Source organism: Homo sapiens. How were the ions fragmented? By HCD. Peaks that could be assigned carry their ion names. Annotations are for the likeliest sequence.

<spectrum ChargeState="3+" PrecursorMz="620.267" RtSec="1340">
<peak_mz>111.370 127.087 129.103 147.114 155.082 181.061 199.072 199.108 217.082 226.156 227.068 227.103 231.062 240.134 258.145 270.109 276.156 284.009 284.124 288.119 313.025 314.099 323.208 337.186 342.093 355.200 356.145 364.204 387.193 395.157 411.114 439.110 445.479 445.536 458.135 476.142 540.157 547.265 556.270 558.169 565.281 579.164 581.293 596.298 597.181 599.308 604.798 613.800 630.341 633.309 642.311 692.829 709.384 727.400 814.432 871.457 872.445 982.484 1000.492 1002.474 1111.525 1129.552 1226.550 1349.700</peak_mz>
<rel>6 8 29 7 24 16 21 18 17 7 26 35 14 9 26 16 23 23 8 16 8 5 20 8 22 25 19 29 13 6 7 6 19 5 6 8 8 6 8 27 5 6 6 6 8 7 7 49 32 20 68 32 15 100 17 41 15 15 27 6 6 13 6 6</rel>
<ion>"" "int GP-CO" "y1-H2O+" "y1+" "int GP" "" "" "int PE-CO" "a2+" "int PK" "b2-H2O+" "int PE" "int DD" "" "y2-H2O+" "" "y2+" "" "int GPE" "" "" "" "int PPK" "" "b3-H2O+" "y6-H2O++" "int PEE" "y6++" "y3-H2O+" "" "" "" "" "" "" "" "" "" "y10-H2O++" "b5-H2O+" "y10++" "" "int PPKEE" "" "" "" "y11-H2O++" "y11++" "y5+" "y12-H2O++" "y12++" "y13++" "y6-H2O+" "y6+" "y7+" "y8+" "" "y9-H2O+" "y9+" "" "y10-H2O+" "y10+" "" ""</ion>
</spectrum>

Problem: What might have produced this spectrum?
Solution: EDDDTGPEEGSPPKEEK (almost certain)

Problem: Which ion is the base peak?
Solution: That's y6+ at m/z 727.400, in other words the last 6 residues (PPKEEK), charge 1+.

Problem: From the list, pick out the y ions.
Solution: y1, y2, y5, y6, y7, y8, y9, y10, y11, y12 and y13.

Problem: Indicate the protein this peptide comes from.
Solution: Trans-Golgi network integral membrane protein 2 (TGOLN2, O43493), residues 327 to 343.